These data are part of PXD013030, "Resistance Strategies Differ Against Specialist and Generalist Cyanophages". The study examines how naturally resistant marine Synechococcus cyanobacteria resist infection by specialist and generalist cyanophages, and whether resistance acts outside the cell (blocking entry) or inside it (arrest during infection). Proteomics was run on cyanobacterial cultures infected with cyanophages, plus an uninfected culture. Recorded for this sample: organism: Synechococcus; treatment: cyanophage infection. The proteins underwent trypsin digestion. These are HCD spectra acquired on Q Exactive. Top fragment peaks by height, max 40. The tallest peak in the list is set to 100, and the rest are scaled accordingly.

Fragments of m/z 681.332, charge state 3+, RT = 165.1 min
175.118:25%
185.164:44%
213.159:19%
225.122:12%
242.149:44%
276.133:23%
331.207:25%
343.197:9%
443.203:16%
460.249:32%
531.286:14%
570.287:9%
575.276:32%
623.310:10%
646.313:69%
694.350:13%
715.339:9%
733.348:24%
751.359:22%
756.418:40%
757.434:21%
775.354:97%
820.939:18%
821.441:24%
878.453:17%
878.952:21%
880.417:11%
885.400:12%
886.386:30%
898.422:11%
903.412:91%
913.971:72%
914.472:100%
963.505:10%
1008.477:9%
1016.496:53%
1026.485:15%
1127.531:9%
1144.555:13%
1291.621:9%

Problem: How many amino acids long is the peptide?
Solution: It has 18 residues.

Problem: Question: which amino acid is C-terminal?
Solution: R, that is, arginine.

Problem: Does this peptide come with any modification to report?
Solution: Nope.

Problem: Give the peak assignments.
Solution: 175.118: y1; 225.122: b2-NH3; 242.149: b2; 276.133: FQ internal; 331.207: y3; 343.197: b3; 443.203: y8-H2O(2+); 460.249: y4; 570.287: b6-H2O; 575.276: y5; 646.313: y6; 733.348: b7-H2O; 751.359: b7; 775.354: y7; 880.417: b8-H2O; 885.400: y8-H2O; 886.386: y8-NH3; 898.422: b8; 903.412: y8; 1008.477: b9-H2O; 1016.496: y9; 1026.485: b9; 1127.531: y10-NH3; 1144.555: y10; 1291.621: y11

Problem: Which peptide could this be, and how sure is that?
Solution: LQTASSYFQLQEADEGVR
Chance of being right: 0.99

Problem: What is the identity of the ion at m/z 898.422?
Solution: That's b8 at m/z 898.422, in other words the first 8 residues (LQTASSYF), charge 1+.